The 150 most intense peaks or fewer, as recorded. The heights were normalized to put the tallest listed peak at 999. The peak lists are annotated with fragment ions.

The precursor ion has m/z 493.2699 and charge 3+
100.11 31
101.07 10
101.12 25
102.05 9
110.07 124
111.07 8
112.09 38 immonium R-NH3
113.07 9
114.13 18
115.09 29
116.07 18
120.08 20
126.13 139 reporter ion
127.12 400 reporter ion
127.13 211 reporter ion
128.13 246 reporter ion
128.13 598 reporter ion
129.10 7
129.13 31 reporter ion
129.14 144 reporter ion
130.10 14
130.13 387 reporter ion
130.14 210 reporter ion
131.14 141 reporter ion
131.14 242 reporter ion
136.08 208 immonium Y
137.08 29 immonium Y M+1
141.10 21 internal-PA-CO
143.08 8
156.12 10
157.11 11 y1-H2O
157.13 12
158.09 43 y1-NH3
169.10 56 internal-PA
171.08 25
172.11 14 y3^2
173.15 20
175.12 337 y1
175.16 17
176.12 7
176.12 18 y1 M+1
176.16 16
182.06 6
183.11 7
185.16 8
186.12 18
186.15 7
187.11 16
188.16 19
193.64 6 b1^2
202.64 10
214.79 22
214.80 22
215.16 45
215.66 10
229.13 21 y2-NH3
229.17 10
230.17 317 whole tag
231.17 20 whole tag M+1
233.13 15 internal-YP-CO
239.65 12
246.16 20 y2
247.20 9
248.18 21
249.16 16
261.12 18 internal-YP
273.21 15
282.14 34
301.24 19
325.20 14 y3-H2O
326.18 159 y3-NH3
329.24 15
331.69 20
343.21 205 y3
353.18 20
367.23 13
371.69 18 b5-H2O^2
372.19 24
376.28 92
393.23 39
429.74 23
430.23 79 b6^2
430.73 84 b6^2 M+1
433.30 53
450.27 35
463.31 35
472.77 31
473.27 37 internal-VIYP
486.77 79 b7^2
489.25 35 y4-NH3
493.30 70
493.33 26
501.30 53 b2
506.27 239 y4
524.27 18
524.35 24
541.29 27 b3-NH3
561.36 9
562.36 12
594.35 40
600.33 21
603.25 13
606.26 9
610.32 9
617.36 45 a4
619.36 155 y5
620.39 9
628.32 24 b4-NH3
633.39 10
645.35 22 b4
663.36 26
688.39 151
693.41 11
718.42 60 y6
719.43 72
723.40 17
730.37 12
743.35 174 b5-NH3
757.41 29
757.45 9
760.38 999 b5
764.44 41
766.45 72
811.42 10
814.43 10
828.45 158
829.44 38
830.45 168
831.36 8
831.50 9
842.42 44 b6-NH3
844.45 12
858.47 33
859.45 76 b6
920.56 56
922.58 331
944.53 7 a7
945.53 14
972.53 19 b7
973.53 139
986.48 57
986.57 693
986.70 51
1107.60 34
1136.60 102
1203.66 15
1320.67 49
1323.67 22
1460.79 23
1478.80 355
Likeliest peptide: (+229.16)-RDGSDVIYPAR
Confidence: 0.99
Mass error: -0.6 ppm; Share of listed intensity explained: 61%; Organism: Homo sapiens; Observed mass: 1476.788 Da

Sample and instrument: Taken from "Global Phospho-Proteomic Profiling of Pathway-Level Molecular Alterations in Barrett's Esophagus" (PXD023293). Organism: Homo sapiens. The sample: material: esophageal biopsy; multiplexed: Barrett's esophagus, paired adjacent normal and non-Barrett's control biopsies. Digestion enzyme: trypsin. Instrument | Q Exactive HF-X. Multiply charged fragments may be listed at their singly charged m/z, since the data were charge-deconvoluted.